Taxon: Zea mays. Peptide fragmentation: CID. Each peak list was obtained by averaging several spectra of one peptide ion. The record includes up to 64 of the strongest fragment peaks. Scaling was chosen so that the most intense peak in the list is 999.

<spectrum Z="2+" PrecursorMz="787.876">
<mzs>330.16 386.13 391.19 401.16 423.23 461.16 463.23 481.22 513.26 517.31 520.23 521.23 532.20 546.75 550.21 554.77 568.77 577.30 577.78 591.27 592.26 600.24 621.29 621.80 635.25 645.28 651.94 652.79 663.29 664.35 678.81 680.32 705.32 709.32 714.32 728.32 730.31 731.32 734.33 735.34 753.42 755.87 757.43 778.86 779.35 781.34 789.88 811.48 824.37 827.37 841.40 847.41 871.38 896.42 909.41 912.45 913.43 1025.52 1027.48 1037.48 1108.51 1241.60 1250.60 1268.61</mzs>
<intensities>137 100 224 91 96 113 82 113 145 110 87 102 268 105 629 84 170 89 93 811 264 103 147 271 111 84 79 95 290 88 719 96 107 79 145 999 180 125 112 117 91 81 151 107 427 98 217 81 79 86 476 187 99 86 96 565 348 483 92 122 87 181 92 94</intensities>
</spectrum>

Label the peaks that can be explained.
391.19,y3
520.23,y4
591.27,y5
728.32,y6
841.40,y7
912.45,y8
1025.52,y9
513.26,y9^2
577.78,y10^2
1241.60,y11
621.29,y11^2
678.81,y12^2
714.32,y13^2
550.21,b5
663.29,b6
734.33,b7
847.41,b8
824.37,y7-NH3
568.77,y10-H2O^2
705.32,y13-H2O^2
532.20,b5-H2O
645.28,b6-H2O
1037.48,b10-H2O
778.86,parent-H2O^2
779.35,parent-NH3^2
330.16,internal SEI
592.26,y5+i

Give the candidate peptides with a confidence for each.
FADSEIALHAETDR
Match probability: 99%
Other contenders: none in contention

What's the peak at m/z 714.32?
Peak at m/z 714.32, assigned y13^2: the last 13 residues (ADSEIALHAETDR), charge 2+.

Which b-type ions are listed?
b5, b6, b7 and b8.

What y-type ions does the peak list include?
y3, y4, y5, y6, y7, y8, y9, y10, y11, y12 and y13.